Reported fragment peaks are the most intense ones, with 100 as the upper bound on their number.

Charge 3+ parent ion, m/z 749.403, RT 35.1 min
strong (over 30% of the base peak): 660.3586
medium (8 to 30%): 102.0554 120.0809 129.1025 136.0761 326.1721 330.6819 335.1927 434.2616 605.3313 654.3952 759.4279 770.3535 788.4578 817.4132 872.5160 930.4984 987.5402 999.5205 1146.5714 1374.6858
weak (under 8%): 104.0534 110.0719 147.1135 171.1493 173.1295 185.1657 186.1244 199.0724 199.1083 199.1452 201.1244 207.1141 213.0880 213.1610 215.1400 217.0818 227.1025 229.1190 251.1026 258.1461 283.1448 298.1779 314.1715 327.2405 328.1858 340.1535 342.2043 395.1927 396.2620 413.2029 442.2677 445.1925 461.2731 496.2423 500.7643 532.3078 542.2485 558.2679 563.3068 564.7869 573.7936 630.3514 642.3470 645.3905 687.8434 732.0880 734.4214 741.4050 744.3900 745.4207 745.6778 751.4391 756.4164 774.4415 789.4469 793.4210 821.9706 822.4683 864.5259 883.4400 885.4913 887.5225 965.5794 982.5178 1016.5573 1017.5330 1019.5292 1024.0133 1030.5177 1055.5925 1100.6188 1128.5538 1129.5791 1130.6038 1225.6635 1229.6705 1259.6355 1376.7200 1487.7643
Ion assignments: y6 660.3586, y9 987.5402, y1-H2O 129.1025, y7 759.4279, b10 1146.5714, b5 605.3313, b7 817.4132, b12 1374.6858, b8 930.4984, immonium Y 136.0761, y8 872.5160, PDI internal 326.1721, immonium E 102.0554, y3 335.1927, b9-H2O 999.5205, y6^2 330.6819, y4 434.2616, DI internal 229.1190, y10 1100.6188, b9 1017.5330, VV-CO internal 171.1493, PD internal 213.0880, PE internal 227.1025, SE internal 217.0818, PDIS internal 413.2029, DISE internal 445.1925, b4 442.2677, y1 147.1135, LV-CO internal 185.1657, VVD internal 314.1715, b10-H2O^2 564.7869, y6-H2O 642.3470, IS internal 201.1244, VV internal 199.1452, SE-H2O internal 199.0724, b10-H2O 1128.5538, b13 1487.7643, b12^2 687.8434, b3 327.2405, b10^2 573.7936, PDISE internal 542.2485, y5 563.3068, IDL internal 342.2043, LV internal 213.1610, y11 1229.6705, DLV internal 328.1858, b13^2 744.3900, PE-CO internal 199.1083, IS-CO internal 173.1295
Best hit: KVVDYPDISEIDLVPEVSTK
Confidence: 0.99
Alternative assignments: -
Modified residues: none
Explained intensity: 73%
Cleavages seen: 15 of 19
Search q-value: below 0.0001
From protein: Carbamoyl phosphate synthase small chain (carA, Q6LWW5)
Protein positions: 140-159
Species: Methanococcus maripaludis
Measured neutral mass: 2245.187 Da
Residues whose order the peaks leave open: K1-V3, P6-D7, S18-T19

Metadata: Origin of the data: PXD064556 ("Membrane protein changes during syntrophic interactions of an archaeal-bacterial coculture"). Organisms in this study: Nitratidesulfovibrio vulgaris str. Hildenborough and Methanococcus maripaludis S2. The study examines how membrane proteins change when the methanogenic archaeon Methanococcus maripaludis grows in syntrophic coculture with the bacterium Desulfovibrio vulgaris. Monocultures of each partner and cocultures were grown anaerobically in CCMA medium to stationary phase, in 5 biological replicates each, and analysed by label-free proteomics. Sample details: treatment: monoculture; material: whole cells; medium: CCMA medium, anaerobic, 37 °C; time: stationary phase. The peptides result from digestion with trypsin. Recorded with HCD fragmentation (instrument: Orbitrap Exploris 480).